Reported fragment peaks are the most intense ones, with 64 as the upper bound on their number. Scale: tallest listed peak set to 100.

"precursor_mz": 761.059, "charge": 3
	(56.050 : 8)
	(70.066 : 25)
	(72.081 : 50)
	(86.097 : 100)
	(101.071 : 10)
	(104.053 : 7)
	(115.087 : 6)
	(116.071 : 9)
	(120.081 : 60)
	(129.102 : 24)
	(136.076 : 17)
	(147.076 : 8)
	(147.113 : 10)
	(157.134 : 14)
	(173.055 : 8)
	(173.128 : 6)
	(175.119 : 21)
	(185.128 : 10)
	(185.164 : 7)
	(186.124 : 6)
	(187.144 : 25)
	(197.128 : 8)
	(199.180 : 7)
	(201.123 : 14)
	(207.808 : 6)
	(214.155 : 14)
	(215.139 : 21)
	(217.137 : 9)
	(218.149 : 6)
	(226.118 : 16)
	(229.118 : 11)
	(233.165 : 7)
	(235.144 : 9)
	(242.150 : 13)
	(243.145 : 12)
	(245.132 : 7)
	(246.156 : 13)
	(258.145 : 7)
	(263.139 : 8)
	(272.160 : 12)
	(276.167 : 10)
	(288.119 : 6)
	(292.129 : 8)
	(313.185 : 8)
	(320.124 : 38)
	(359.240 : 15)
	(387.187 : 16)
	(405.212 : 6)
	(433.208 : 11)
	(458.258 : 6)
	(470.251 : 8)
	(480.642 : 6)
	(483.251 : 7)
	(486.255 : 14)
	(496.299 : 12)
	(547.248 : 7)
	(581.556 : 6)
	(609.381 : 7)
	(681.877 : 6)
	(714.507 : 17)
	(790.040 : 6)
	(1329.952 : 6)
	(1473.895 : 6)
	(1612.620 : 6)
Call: GDFINKPLNLDDGSADLHLAR
Probability: 0.99
Calculated mass: 2280.1499 Da
Share of listed intensity explained: 41%
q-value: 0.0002
Taxon: Cryptococcus neoformans
Neutral mass: 2280.155 Da
Peak labels:
- 175.119: y1
- 246.156: y2
- 359.240: y3
- 496.299: y4
- 609.381: y5
- 470.251: y9(2+)
- 173.055: b2
- 320.124: b3
- 433.208: b4
- 547.248: b5
- 292.129: a3
- 405.212: a4
- 387.187: internal-SADL
- 70.066: immonium P
- 86.097: immonium L/I
- 120.081: immonium F

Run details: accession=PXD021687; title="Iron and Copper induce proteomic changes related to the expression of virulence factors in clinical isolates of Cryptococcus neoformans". Organism of origin: Cryptococcus neoformans VNI. Sample conditions: strain: clinical isolate 2807 (VNI); material: cytoplasmic protein extract of yeast cells; medium: minimal medium. Proteins were digested with trypsin. The measurements were made on Q Exactive HF.